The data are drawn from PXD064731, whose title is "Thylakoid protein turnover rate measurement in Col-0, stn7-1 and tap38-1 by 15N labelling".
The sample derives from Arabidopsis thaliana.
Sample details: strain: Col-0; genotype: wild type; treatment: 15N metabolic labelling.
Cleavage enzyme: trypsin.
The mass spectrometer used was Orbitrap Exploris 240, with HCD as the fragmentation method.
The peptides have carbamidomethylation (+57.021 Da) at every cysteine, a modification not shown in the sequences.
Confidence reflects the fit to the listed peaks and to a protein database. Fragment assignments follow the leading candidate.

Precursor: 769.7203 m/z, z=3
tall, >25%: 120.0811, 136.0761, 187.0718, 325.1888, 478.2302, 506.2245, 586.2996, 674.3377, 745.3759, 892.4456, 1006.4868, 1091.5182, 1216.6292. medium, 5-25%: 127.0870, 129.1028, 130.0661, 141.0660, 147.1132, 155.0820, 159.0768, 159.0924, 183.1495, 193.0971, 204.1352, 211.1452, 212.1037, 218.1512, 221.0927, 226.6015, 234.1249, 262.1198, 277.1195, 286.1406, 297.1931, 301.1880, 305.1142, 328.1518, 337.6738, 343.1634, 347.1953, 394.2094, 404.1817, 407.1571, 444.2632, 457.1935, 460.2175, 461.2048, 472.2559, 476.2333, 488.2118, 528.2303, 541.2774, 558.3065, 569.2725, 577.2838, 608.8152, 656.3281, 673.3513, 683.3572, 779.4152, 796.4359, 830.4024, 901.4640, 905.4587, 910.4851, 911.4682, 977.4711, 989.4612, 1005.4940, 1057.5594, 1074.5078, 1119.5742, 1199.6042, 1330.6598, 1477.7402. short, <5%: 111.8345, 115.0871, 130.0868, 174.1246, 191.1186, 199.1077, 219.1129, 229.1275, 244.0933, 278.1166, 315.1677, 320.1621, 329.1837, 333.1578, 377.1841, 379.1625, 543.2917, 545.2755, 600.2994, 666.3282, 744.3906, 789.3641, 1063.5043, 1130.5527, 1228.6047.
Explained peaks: 147.1132 = y1, 218.1512 = y2, 347.1953 = y3, 476.2333 = y4, 577.2838 = y5, 674.3377 = y6, 337.6738 = y6^2, 745.3759 = y7, 892.4456 = y8, 1006.4868 = y9, 1119.5742 = y10, 1216.6292 = y11, 608.8152 = y11^2, 1330.6598 = y12, 1477.7402 = y13, 901.4640 = y17^2, 187.0718 = b2, 286.1406 = b3, 343.1634 = b4, 506.2245 = b5, 830.4024 = b9, 977.4711 = b10, 1091.5182 = b11, 129.1028 = y1-H2O, 130.0868 = y1-NH3, 329.1837 = y3-H2O, 656.3281 = y6-H2O, 989.4612 = y9-NH3, 1199.6042 = y11-NH3, 600.2994 = y11-NH3^2, 488.2118 = b5-H2O, 1074.5078 = b11-NH3, 159.0768 = a2, 315.1677 = a4, 478.2302 = a5, 127.0870 = internal PG-CO, 155.0820 = internal PG, 183.1495 = internal PL-CO, 191.1186 = internal FA-CO, 193.0971 = internal GY-CO, 199.1077 = internal PT, 211.1452 = internal PL, 212.1037 = internal NP, 219.1129 = internal FA, 221.0927 = internal GY, 234.1249 = internal FN-CO, 262.1198 = internal FN, 320.1621 = internal VGY, 325.1888 = internal NPL, 328.1518 = internal PTQ[Deamidated], 333.1578 = internal NFA, 457.1935 = internal PTQ[Deamidated]E, 472.2559 = internal IFNP, 528.2303 = internal PTQ[Deamidated]EA, 543.2917 = internal PLNFA, 586.2996 = internal PGGIFN, 120.0811 = imm. F, 136.0761 = imm. Y
Call: GEVGYPGGIFNPLNFAPTQ[Deamidated]EAK
Probability: 99%
Theoretical neutral mass: 2306.1219 Da | Precursor error: +7.4 ppm | Matched intensity: 75% | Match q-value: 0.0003 | Measured neutral mass: 2306.139 Da | Order taken from the database: G1-E2, P6-I9